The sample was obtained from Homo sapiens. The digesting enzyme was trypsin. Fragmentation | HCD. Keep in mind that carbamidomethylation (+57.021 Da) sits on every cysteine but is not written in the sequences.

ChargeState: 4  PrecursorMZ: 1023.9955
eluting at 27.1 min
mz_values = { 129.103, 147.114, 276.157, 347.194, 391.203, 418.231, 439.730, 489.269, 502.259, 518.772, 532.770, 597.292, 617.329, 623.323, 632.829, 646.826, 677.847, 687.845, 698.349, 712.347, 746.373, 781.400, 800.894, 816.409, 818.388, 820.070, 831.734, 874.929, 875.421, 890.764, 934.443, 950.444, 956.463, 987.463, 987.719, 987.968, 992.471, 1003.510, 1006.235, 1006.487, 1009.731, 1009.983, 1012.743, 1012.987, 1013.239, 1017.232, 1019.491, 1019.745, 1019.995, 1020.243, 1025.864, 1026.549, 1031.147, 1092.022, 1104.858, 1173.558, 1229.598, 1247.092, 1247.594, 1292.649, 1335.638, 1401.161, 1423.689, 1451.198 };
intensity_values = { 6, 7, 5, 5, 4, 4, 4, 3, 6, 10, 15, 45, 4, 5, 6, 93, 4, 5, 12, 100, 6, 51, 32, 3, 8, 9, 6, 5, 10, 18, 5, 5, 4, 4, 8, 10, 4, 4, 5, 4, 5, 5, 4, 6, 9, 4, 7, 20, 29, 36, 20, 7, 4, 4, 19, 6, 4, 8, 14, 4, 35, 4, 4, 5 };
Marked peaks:
* 147.114 = y_1 +K
* 276.157 = y_2 +E
* 347.194 = y_3 +A
* 418.231 = y_4 +A
* 489.269 = y_5 +A
* 617.329 = y_6 +Q
* 746.373 = y_7 +E
* 875.421 = y_8 +E
* 1003.510 = y_9 +K
* 502.259 = y_9^2
* 623.323 = y_11^2 +IE
* 687.845 = y_12^2 +E
* 800.894 = y_14^2 +PE
* 1229.598 = y_20^2
* 820.070 = y_20^3
* 1335.638 = y_22^2 +PD
* 890.764 = y_22^3
* 1401.161 = y_23^2 +M
* 934.443 = y_23^3
* 1104.858 = y_27^3
* 781.400 = b_7
* 391.203 = b_7^2
* 439.730 = b_8^2 +P
* 532.770 = b_9^2 +W
* 597.292 = b_10^2 +E
* 1292.649 = b_11 +V
* 646.826 = b_11^2
* 1423.689 = b_12 +M
* 712.347 = b_12^2
* 818.388 = b_14^2 +PD
* 874.929 = b_15^2 +L
* 956.463 = b_16^2 +Y
* 1247.092 = b_20^2
* 831.734 = b_20^3
* 129.103 = y_1-H2O
* 1019.491 = prec-H2O^4
* 1019.745 = prec-NH3^4
* 1019.995 = prec-NH3^4 iso1
* 1020.243 = prec-NH3^4 iso2
* 1247.594 = b_20^2 iso1
What it could be: {"GTISREHPWEVMPDLYFYRDPEEIEKEEQAAAEK": "near certain"}
Calculated monoisotopic mass: 4091.9211 Da
Share of listed intensity explained: 81%
Bond coverage: 21 of 33
Order not fixed by the main ion series: G1-H7, P13-D14, F17-D20, P21-E22, I24-E25